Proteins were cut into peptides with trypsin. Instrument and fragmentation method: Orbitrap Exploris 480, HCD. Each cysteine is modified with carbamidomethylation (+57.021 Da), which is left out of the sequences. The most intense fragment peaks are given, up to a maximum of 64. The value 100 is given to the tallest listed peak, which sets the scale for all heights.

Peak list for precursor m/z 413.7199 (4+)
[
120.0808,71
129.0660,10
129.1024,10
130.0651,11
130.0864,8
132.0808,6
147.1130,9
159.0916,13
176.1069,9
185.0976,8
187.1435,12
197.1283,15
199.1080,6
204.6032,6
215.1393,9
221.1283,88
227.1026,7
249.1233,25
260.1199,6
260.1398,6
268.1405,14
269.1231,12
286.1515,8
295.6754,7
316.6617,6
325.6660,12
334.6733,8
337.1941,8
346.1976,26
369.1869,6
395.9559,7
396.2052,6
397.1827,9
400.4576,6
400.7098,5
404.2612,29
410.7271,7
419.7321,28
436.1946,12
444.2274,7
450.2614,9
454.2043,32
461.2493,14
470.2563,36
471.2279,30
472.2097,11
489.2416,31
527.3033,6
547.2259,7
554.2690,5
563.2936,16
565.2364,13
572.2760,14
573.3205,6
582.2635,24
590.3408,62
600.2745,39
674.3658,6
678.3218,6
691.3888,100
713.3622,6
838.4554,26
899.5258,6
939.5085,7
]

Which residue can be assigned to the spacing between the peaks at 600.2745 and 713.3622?
For a gap of 113.0877, the match is leucine or isoleucine (L/I), with residue mass 113.0841.

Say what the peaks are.
147.1130	y1
404.2612	y3
590.3408	y4
295.6754	y4++
691.3888	y5
346.1976	y5++
838.4554	y6
419.7321	y6++
939.5085	y7
470.2563	y7++
286.1515	b2
600.2745	b5
713.3622	b6
129.1024	y1-H2O
130.0864	y1-NH3
573.3205	y4-NH3
674.3658	y5-NH3
337.1941	y5-H2O++
410.7271	y6-H2O++
461.2493	y7-H2O++
268.1405	b2-H2O
269.1231	b2-NH3
397.1827	b3-H2O
454.2043	b4-H2O
582.2635	b5-H2O
572.2760	a5
187.1435	internal LT-CO
197.1283	internal LT-H2O
215.1393	internal LT
221.1283	internal TF-CO
249.1233	internal TF
471.2279	internal REGQ
120.0808	imm. F
159.0916	imm. W

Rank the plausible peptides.
EREGQLTFTWTRK [99%]

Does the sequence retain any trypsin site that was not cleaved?
After R2 and R12; 2 in total.

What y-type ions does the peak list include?
y1, y3, y4, y5, y6 and y7.